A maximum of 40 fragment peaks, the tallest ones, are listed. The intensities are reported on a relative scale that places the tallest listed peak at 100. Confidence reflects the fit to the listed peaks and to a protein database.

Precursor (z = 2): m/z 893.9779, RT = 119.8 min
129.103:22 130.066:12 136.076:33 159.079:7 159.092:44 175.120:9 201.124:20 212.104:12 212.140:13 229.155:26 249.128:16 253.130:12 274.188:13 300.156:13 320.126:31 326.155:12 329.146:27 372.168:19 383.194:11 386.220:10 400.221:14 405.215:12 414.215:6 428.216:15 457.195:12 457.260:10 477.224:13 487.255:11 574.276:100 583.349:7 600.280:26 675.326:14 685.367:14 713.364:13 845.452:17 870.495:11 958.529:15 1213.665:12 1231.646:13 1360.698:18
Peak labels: 249.13 = y2, 477.22 = y4, 574.28 = y5, 675.33 = y6, 870.50 = b8, 1213.67 = b11, 300.16 = internal VEA, 326.16 = internal PPM, 457.20 = internal PPMM
Best hit: EKVEAVTIIETPPMMV
Probability correct: 85%
Close rivals: none
Mods: none
Chemical formula: C79H135N17O25S2
Precursor mass error: +8.7 ppm
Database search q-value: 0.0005
Neutral mass: 1785.941 Da
Order taken from the database: E1-I8, I9-E10, P13-M14, M15-V16

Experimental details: The specimen is from Nematostella vectensis. Recorded for this sample: material: whole polyps (3 females pooled); strain: North Carolina population; treatment: control (20 °C, normal conditions). Digestion protease: trypsin. Acquired on Q Exactive with HCD.